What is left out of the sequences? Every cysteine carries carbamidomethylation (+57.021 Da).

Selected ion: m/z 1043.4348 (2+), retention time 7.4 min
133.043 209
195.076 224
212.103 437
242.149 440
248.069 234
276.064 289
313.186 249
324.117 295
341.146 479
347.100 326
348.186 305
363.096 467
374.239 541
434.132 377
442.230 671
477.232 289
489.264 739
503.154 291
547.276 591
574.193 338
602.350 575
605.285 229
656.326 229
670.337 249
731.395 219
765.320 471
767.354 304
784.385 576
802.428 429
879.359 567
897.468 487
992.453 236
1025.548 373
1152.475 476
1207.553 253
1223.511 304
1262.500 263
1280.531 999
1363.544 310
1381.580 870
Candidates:
1) SASCDALTGACLNCQENSK (confidence 0.99)
Mods: only the fixed ones
Chemical formula: C79H132N26O34S3
Share of listed intensity explained: 42%
Bond coverage: 10 of 18
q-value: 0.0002
Annotated peaks: 1280.53 y11+ | 1381.58 y12+ | 879.36 y7+ | 1152.48 y9+ | 765.32 y6+ | 363.10 int(SCD) | 434.13 int(ASCD) | 574.19 b6-H2O+ | 347.10 int(CDA) | 348.19 y3+ | 1223.51 y10+ | 503.15 b5-H2O+ | 477.23 y4+ | 992.45 y8+ | 605.29 y5+ | 133.04 imm. C(cam)

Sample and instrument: The digestion used trypsin. Mass spectrometer: Orbitrap Fusion Lumos.